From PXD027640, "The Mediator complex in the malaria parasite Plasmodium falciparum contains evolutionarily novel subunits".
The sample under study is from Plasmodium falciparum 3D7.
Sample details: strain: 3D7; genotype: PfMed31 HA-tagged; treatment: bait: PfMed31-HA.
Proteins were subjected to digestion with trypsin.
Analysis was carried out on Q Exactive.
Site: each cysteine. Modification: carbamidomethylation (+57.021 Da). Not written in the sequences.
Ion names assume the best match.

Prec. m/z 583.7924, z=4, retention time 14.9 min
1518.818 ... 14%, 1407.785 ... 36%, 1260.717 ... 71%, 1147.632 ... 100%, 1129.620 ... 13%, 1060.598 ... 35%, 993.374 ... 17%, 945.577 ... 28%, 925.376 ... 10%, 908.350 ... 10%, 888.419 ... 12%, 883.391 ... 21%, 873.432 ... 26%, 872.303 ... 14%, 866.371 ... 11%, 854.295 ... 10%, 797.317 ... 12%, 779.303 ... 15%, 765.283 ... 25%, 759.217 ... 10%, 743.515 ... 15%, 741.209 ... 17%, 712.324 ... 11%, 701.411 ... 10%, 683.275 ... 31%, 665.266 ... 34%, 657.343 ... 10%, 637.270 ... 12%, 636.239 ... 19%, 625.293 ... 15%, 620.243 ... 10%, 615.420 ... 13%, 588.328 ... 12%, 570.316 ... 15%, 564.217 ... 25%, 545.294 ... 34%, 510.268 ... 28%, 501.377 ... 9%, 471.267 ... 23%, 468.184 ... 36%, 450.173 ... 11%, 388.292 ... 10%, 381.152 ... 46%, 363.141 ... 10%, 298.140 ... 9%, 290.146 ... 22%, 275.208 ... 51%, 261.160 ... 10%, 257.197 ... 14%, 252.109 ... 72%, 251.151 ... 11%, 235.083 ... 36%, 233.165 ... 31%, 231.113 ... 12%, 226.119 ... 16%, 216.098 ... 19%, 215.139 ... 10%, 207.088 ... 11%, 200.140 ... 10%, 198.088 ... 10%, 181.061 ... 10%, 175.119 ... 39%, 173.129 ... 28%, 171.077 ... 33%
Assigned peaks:
- y2 +KK, 275.208
- y3 +I, 388.292
- y4 +L, 501.377
- y5 +N, 615.420
- y6 +K, 743.515
- y8 +SD, 945.577
- y9 +D, 1060.598
- y10 +S, 1147.632
- y11 +L, 1260.717
- y12 +F, 1407.785
- b2 +NH, 252.109
- b3 +E, 381.152
- b4 +S, 468.184
- b6 +NT, 683.275
- b7 +N, 797.317
- b8 +Q, 925.376
- y2-H2O, 257.197
- y10-H2O, 1129.620
- y13-NH3, 1518.818
- b2-NH3, 235.083
- b3-H2O, 363.141
- b4-H2O, 450.173
- b5-H2O, 564.217
- b6-H2O, 665.266
- b7-H2O, 779.303
- b8-NH3, 908.350
- int. NT-H2O, 198.088
- int. NT, 216.098
- int. FL-CO, 233.165
- int. FL, 261.160
Call: NHESNTNQFLSDSDKNLIKK 98%
Formula: C98H158N30O36; Bonds covered: 15 of 19; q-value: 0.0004; Order not shown by the fragments: N1-H2, N5-T6, S13-D14
Probably mixed in: IHHSILYGNSDTSFR [z=3] - y1 175.119, b2 251.151, y4 510.268, b5 588.328, y5 625.293, b6 701.411, y6 712.324, y8 883.391